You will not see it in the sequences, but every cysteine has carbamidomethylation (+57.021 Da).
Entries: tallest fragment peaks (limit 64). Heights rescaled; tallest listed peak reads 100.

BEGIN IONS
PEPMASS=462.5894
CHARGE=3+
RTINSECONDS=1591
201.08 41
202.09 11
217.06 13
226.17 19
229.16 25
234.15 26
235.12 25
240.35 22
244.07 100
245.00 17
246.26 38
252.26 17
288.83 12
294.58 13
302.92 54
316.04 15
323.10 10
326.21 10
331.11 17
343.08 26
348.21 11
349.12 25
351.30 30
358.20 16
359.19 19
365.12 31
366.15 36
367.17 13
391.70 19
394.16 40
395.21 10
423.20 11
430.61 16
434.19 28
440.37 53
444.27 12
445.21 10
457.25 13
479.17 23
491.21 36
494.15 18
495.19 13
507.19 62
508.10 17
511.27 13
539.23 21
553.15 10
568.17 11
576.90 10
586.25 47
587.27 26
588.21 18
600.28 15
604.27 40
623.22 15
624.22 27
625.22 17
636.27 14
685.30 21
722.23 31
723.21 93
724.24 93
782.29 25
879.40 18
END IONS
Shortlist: {"AANHIPPVENVPK": "very high"}
Error: +0.1 ppm | Explained intensity: 38% | Cleavages seen: 7 of 12 | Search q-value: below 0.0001 | From protein: Dimodular nonribosomal peptide synthase (dhbF, P45745) | Location: 1621-1633 | Neutral mass: 1384.746 Da | Order not fixed by the main ion series: A1-H4, N10-V11, P12-K13
Ions assigned:
* 244.07 = y2
* 507.19 = b5
* 302.92 = b6++
* 440.37 = y8++
* 586.25 = y5
* 604.27 = b6
* 394.16 = b4
* 351.30 = b7++
* 343.08 = y3 or y6++
* 229.16 = a3 or y4++
* 782.29 = y7
* 479.17 = a5
* 685.30 = y6
* 391.70 = y7++ or b8-H2O++
* 879.40 = y8
* 508.10 = b5 M+1
* 457.25 = y4
* 395.21 = b4 M+1

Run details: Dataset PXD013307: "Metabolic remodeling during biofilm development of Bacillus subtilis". Species sampled: Bacillus subtilis subsp. subtilis NCIB 3610 = ATCC 6051 = DSM 10. The sample: strain: NCIB 3610; material: pellicle biofilm cells; time: 32 h. enzyme=trypsin. Ion dissociation was performed by HCD. The fragment scans are low resolution (about ±0.5 m/z).